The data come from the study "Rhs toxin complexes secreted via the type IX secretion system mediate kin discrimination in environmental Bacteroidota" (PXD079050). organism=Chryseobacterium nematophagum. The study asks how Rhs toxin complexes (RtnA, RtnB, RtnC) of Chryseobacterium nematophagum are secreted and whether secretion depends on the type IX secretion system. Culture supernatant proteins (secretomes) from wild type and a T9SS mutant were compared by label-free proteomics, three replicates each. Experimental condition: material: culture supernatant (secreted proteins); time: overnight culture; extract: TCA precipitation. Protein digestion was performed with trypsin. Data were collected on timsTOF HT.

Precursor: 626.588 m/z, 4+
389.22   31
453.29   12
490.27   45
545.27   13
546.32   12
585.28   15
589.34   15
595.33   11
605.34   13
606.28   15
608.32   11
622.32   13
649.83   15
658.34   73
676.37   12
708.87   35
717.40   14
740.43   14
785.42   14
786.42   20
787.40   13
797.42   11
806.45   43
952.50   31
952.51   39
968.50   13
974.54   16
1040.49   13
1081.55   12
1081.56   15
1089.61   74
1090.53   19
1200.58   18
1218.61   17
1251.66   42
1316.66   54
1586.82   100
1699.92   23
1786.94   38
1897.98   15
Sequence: M[Oxidation]KITVQSIGLTPHEPLESHIEK - secure
Modifications: oxidation on M1 | Calculated mass: 2502.3152 Da | Explained intensity: 56% | Backbone bonds with an ion: 13 of 21
Peak labels: b3 = 389.22; b4 = 490.27; b5 = 589.34; y5-H2O = 595.33; y11-NH3 2+ = 649.83; y11 2+ = 658.34; y12 2+ = 708.87; b6 = 717.40; b7-CH4SO = 740.43; b21 3+ = 786.42; b7-NH3 = 787.40; y8 = 952.51; b9 = 974.54; y9 = 1081.55; y10-H2O = 1200.58; y10 = 1218.61; y14 = 1586.82; y15 = 1699.92; y16 = 1786.94; y17-NH3 = 1897.98